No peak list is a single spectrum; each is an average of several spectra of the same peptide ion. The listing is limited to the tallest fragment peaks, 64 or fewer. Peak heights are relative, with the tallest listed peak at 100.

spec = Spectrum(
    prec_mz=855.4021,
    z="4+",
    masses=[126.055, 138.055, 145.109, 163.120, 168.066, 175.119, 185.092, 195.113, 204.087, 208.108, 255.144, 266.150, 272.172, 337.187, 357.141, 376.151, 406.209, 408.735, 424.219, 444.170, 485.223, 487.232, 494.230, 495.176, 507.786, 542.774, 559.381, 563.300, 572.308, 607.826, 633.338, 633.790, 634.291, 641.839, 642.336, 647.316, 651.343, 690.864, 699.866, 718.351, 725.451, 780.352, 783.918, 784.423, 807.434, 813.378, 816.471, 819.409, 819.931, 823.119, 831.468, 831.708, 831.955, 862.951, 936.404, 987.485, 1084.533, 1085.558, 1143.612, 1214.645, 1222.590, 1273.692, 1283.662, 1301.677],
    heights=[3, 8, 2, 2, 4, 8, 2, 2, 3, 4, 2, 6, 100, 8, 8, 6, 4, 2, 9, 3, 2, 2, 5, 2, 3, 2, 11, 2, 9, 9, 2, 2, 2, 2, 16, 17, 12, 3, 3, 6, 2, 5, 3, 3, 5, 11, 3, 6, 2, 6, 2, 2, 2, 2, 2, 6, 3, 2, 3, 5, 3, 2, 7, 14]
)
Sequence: (+144.10)-AAK(+144.10)PC(+57.02)PTEASPPAASPSGDSS(+79.97)PPATAPYDPR - uncertain; alternatively (+144.10)-AAK(+144.10)PC(+57.02)PTEASPPAAS(+79.97)PSGDSSPPATAPYDPR - outside chance; alternatively (+144.10)-AAK(+144.10)PC(+57.02)PTEASPPAASPSGDS(+79.97)SPPATAPYDPR - outside chance; alternatively (+144.10)-AAK(+144.10)PC(+57.02)PTEASPPAASPS(+79.97)GDSSPPATAPYDPR - outside chance
Localization is not certain.
Fragment matches (best match): {"y2": 272.172, "y5": 647.316, "b10-H2O++": 642.336, "b10": 1301.677, "b10++": 651.343, "b3": 559.381, "b9++": 607.826, "int(PPAAS)": 424.219, "b8++": 572.308, "y1": 175.119, "int(PSGD)": 357.141, "int(PPAA)": 337.187, "b10-H2O": 1283.662, "int(PPA)": 266.150, "y9": 987.485, "int(PYD)": 376.151, "y6": 718.351, "y7": 819.409, "b9": 1214.645, "b11++": 699.866, "b8": 1143.612, "b13++ M+1": 784.423, "b7++": 507.786, "b11-H2O++": 690.864, "b13++": 783.918, "y10": 1084.533, "int(PSGDS)": 444.170, "b5": 816.471, "int(PP)": 195.113, "b15++": 862.951, "b5++": 408.735, "y2-NH3": 255.144, "int(SP)": 185.092, "intact tag": 145.109, "a10": 1273.692, "y10++": 542.774, "b8-H2O++": 563.300}

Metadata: Sample source (organism): Mus musculus. For these spectra the fragmentation method was HCD.